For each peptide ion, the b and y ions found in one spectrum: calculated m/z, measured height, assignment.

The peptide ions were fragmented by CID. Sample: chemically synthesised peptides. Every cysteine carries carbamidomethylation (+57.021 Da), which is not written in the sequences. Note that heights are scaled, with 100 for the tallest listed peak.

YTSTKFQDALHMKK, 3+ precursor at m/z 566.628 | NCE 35
```
{265.118, 8} b2
{272.157, 2} y4++
{275.208, 1} y2
{291.150, 1} b5++
{328.699, 1} y5++
{352.150, 1} b3
{364.218, 12} y6++
{364.684, 12} b6++
{406.248, 4} y3
{428.714, 2} b7++
{453.198, 3} b4
{485.761, 3} y8++
{486.227, 2} b8++
{521.746, 2} b9++
{543.307, 14} y4
{559.295, 4} y9++
{578.288, 1} b10++
{581.293, 2} b5
{623.342, 4} y10++
{646.817, 11} b11++
{656.391, 6} y5
{673.866, 10} y11++
{712.337, 8} b12++
{717.382, 100} y12++
{727.428, 9} y6
{728.361, 3} b6
{767.906, 45} y13++
{776.385, 33} b13++
{842.455, 2} y7
{856.420, 1} b7
{970.514, 1} y8
{971.447, 7} b8
{1042.484, 1} b9
{1117.582, 1} y9
{1155.568, 2} b10
{1245.677, 1} y10
{1292.627, 1} b11
{1423.667, 1} b12
```

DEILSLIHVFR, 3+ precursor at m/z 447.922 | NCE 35
```
{175.119, 1} y1
{211.132, 1} y3++
{245.077, 23} b2
{279.661, 1} y4++
{322.187, 1} y2
{336.203, 1} y5++
{358.161, 11} b3
{392.745, 2} y6++
{421.256, 1} y3
{436.261, 24} y7++
{461.256, 1} b8++
{471.245, 2} b4
{492.803, 71} y8++
{549.345, 100} y9++
{558.277, 1} b5
{558.315, 1} y4
{613.866, 1} y10++
{671.361, 1} b6
{671.399, 1} y5
{784.445, 1} b7
{784.483, 1} y6
{871.515, 1} y7
{921.504, 1} b8
```

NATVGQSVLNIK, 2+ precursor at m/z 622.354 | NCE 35
```
{186.087, 5} b2
{260.197, 6} y2
{287.135, 8} b3
{337.216, 1} y6++
{374.240, 24} y3
{386.203, 8} b4
{401.245, 1} y7++
{443.225, 3} b5
{479.290, 1} y9++
{487.324, 22} y4
{529.814, 32} y10++
{565.332, 3} y11++
{571.283, 6} b6
{586.392, 9} y5
{658.315, 4} b7
{673.424, 21} y6
{757.384, 7} b8
{801.483, 13} y7
{858.504, 100} y8
{870.468, 14} b9
{957.573, 47} y9
{984.511, 11} b10
{1058.620, 26} y10
{1097.595, 12} b11
{1129.658, 1} y11
```

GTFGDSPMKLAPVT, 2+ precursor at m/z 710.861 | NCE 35
```
{219.134, 1} y2
{306.145, 1} b3
{316.187, 36} y3
{363.166, 1} b4
{380.225, 1} y7++
{387.224, 4} y4
{461.210, 1} b9++
{472.268, 1} y9++
{478.193, 2} b5
{500.308, 1} y5
{553.271, 4} b11++
{558.292, 1} y11++
{565.225, 4} b6
{601.797, 11} b12++
{628.403, 6} y6
{631.826, 3} y12++
{651.332, 43} b13++
{662.278, 3} b7
{682.350, 2} y13++
{759.443, 1} y7
{793.319, 1} b8
{856.496, 9} y8
{921.413, 3} b9
{943.528, 4} y9
{1034.498, 6} b10
{1058.555, 1} y10
{1105.535, 100} b11
{1115.577, 1} y11
{1202.587, 1} b12
{1262.645, 1} y12
{1301.656, 1} b13
```

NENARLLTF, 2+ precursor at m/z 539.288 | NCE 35
```
{166.086, 10} y1
{244.093, 12} b2
{267.134, 67} y2
{293.141, 1} b5++
{325.205, 1} y5++
{349.683, 1} b6++
{358.136, 3} b3
{380.218, 6} y3
{406.225, 4} b7++
{429.173, 6} b4
{456.749, 96} b8++
{482.267, 8} y8++
{493.302, 7} y4
{585.274, 13} b5
{649.403, 8} y5
{698.358, 11} b6
{720.440, 7} y6
{811.442, 100} b7
{834.483, 30} y7
{912.490, 28} b8
{963.526, 1} y8
```

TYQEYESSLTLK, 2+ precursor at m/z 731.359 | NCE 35
```
{260.197, 4} y2
{265.118, 11} b2
{361.245, 17} y3
{389.221, 1} y7++
{393.177, 8} b3
{470.753, 5} y8++
{474.329, 11} y4
{522.219, 18} b4
{535.274, 1} y9++
{561.361, 21} y5
{599.304, 100} y10++
{648.393, 50} y6
{680.835, 10} y11++
{685.283, 15} b5
{777.435, 54} y7
{814.325, 14} b6
{901.357, 8} b7
{940.499, 66} y8
{988.389, 4} b8
{1069.541, 60} y9
{1101.474, 5} b9
{1197.600, 50} y10
{1202.521, 5} b10
{1315.605, 2} b11
{1360.663, 1} y11
```

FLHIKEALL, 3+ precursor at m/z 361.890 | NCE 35
```
{132.102, 15} y1
{245.186, 2} y2
{256.155, 1} b4++
{261.160, 3} b2
{287.184, 1} y5++
{316.223, 1} y3
{320.202, 2} b5++
{343.726, 7} y6++
{384.724, 1} b6++
{398.219, 3} b3
{412.255, 2} y7++
{420.242, 4} b7++
{445.266, 1} y4
{468.797, 7} y8++
{476.784, 100} b8++
{511.303, 6} b4
{573.361, 1} y5
{639.398, 1} b5
{686.445, 1} y6
{768.440, 1} b6
{823.504, 1} y7
{839.477, 1} b7
```